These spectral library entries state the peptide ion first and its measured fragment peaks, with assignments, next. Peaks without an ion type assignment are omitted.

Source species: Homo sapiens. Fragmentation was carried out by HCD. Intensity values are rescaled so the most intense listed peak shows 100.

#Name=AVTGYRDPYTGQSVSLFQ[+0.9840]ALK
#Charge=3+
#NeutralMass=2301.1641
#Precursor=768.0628
#	m/z	intensidad	asignación
1	101.072	15.5	Imm-Q
2	120.081	42.3	Imm-F
3	129.103	22.1	y_1-H2O
4	130.087	17.8	y_1-NH3
5	136.076	98.5	Imm-Y
6	143.118	100.0	a_2
7	147.113	33.1	y_1
8	159.077	10.0	int TG
9	171.113	58.6	b_2
10	173.129	9.2	int VT-CO
11	186.088	10.8	int GQ
12	201.124	9.5	int VT
13	260.198	14.5	y_2
14	272.159	10.0	b_3
15	331.234	17.0	y_3
16	607.350	14.1	y_5
17	690.322	9.3	b_13-NH3^2+
18	720.439	9.7	y_6
19	763.377	17.8	b_7
20	807.468	54.8	y_7
21	906.533	18.2	y_8
22	993.568	29.7	y_9
23	1016.018	10.1	y_18^2+
24	1016.521	14.2	y_18^2+ iso1
25	1023.495	27.5	b_9
26	1058.032	9.8	y_19-NH3^2+
27	1066.542	32.0	y_19^2+
28	1124.544	10.6	b_10
29	1178.651	14.1	y_11
30	1181.563	11.4	b_11
Assignment confidence: very strong, 99%